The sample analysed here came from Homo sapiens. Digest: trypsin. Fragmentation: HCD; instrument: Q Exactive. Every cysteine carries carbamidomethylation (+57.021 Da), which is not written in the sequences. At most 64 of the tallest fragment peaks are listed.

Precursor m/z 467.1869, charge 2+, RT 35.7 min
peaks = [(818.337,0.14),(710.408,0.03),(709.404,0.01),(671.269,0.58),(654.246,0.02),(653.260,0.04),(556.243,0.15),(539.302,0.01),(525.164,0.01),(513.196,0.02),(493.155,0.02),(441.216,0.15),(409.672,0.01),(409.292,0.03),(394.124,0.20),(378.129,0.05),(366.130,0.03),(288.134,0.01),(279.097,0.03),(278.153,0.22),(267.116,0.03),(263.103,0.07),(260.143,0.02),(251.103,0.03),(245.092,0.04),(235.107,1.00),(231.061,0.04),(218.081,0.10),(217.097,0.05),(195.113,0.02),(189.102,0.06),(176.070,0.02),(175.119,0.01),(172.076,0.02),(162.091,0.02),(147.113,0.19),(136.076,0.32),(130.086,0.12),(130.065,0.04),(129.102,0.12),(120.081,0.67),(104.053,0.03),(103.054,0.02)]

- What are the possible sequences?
  N(+0.98)FDDYMK
How sure: firm, 99%

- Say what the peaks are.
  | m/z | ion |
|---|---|
| 104.053 | imm. M |
| 120.081 | imm. F |
| 129.102 | y1-H2O |
| 130.086 | y1-NH3 |
| 136.076 | imm. Y |
| 147.113 | y1 |
| 231.061 | internal DD |
| 235.107 | a2 |
| 245.092 | b2-H2O |
| 251.103 | internal DY-CO |
| 260.143 | y2-H2O |
| 263.103 | b2 |
| 278.153 | y2 |
| 279.097 | internal DY |
| 378.129 | b3 |
| 394.124 | internal DDY |
| 409.672 | y6^2+ |
| 441.216 | y3 |
| 493.155 | b4 |
| 525.164 | internal DDYM |
| 556.243 | y4 |
| 653.260 | y5-H2O |
| 654.246 | y5-NH3 |
| 671.269 | y5 |
| 818.337 | y6 |